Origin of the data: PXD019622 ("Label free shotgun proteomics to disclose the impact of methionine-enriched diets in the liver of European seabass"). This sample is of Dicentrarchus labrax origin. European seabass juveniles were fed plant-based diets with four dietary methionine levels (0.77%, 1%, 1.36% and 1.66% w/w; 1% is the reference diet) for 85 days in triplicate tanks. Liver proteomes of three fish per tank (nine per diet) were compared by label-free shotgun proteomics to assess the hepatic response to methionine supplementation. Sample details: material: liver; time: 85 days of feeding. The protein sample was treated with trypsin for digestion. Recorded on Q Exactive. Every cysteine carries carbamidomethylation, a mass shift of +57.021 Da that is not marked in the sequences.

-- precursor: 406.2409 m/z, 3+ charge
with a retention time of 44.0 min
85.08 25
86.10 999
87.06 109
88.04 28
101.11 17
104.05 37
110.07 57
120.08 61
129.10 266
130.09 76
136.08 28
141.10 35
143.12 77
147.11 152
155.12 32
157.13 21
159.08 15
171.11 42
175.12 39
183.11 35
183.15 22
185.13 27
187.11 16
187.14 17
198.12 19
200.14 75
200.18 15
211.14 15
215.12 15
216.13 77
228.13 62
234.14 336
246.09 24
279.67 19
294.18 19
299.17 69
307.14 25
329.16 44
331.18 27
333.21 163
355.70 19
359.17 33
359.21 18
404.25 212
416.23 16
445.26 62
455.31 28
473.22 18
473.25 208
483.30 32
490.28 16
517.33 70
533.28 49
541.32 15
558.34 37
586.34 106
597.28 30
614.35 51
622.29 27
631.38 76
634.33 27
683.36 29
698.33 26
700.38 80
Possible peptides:
#1 KVMGGINLAVSK, probability 99%
Formula: C53H97N15O15S
Mass error: -0.0 ppm
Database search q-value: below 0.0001
Precursor neutral mass: 1215.701 Da
Order not shown by the fragments: K1-M3
Fragment assignments: 86.10 immonium L/I, 234.14 y2, 129.10 y1-H2O, 404.25 y4, 473.25 b5, 333.21 y3, 147.11 y1, 87.06 immonium N, 586.34 b6, 700.38 b7, 143.12 int GI-CO, 216.13 y2-H2O, 631.38 y6, 130.09 y1-NH3, 200.14 int IN-CO, 517.33 y5, 299.17 int NLA, 228.13 int IN, 445.26 a5, 614.35 y6-NH3, 171.11 int GI, 558.34 a6, 104.05 immonium M, 359.17 int MGGI, 683.36 b7-NH3, 185.13 int LA, 246.09 int MGG, 157.13 int LA-CO, 359.21 b3, 101.11 a1, 416.23 b4, 187.11 int VS, 211.14 b2-NH3, 200.18 a2